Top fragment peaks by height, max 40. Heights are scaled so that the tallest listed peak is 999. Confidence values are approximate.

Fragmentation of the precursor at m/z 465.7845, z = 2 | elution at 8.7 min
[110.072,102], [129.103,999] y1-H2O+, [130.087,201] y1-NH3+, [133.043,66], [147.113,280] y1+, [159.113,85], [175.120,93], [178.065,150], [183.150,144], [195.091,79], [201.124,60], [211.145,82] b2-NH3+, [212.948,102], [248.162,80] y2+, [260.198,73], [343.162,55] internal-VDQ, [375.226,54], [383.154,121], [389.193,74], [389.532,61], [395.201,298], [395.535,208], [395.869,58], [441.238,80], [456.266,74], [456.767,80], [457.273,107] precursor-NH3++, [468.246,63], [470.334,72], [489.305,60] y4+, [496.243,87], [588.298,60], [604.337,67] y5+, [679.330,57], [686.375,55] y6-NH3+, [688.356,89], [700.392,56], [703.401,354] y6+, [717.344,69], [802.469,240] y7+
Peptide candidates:
1) KVVDQLTK: almost certain, 99%
Modified residues: none | Elemental formula: C41H75N11O13 | Calculated mass: 929.5546 Da | Mass error: -0.1 ppm | Explained intensity: 50% | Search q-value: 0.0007 | Species: Danio rerio | Measured neutral mass: 929.554 Da | Stretches of unproven order: Q5-L6

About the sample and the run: Species of origin: Danio rerio. GI tract homogenized in 1% SDS with sonication; proteins run ~2 cm into 12% SDS-PAGE, in-gel reduction, alkylation and trypsin digestion; peptides extracted with formic acid/acetonitrile; label-free LC-MS/MS on Q Exactive HF. Conditions of this sample: material: gastrointestinal tract. Digestion protease: trypsin. Spectra were acquired by HCD fragmentation; the instrument was Q Exactive HF.